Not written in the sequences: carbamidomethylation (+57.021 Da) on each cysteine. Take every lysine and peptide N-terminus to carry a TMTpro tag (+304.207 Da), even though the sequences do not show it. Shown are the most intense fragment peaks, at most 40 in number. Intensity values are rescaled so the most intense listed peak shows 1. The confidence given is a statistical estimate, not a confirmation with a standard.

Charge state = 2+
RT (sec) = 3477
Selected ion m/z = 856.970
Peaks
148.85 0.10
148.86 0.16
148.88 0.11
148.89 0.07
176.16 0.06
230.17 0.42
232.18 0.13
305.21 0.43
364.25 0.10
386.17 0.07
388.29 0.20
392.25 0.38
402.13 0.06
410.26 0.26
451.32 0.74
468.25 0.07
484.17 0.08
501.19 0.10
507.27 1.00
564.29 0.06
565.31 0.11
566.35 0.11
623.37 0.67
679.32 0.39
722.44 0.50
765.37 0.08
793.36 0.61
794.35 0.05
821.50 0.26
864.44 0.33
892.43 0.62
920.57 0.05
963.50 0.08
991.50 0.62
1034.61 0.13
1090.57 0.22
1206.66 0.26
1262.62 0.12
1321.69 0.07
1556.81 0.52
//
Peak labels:
  451.32 y1+ +K
  566.35 y2+ +D
  623.37 y3+ +G
  722.44 y4+ +V
  821.50 y5+ +V
  920.57 y6+ +V
  1034.61 y7+ +N
  1206.66 y9+ +GD
  1321.69 y10+ +N(+0.98)
  392.25 b1+ +S
  507.27 b2+ +N(+0.98)
  564.29 b3+ +G
  679.32 b4+ +D
  793.36 b5+ +N
  892.43 b6+ +V
  991.50 b7+ +V
  1090.57 b8+ +V
  1262.62 b10+ +GD
  364.25 a1+
  765.37 a5+
  864.44 a6+
  963.50 a7+
  386.17 internal GDNV
  402.13 internal N(+0.98)GDN
  305.21 whole tag
Leading candidate: SN(+0.98)GDNVVVGDK [99%]
Theoretical neutral mass: 1711.9238 Da
Bond coverage: 10 of 10
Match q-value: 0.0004
Order not shown by the fragments: none

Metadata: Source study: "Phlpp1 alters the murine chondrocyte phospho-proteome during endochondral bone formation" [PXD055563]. The sample derives from Mus musculus. Recorded for this sample: material: chondrocytes; extract: total protein (unenriched); fraction: 04. Protease: trypsin. The peptides were measured on Orbitrap Fusion Lumos.